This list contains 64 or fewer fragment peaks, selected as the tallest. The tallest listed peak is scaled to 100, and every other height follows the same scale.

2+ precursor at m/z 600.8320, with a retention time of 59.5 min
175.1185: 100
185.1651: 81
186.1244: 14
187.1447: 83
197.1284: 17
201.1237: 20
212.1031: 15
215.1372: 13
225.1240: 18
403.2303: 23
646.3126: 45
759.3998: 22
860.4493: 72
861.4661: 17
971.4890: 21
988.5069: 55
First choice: LVQTLNELDR (99%)
Modifications: none; Molecular formula: C51H89N15O18; Monoisotopic mass: 1199.6510 Da; Error: -1.3 ppm; Share of listed intensity explained: 86%; Precursor neutral mass: 1199.649 Da; Order not shown by the fragments: L1-V2, N6-E7, L8-D9
Assigned peaks: y1 (175.1185), a2 (185.1651), TL-CO internal (187.1447), TL-H2O internal (197.1284), TL internal (215.1372), y3 (403.2303), y5 (646.3126), y6 (759.3998), y7 (860.4493), y8-NH3 (971.4890), y8 (988.5069)

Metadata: The sample was obtained from Equus caballus. Protein cleavage by trypsin. MS2 fragmentation method: HCD.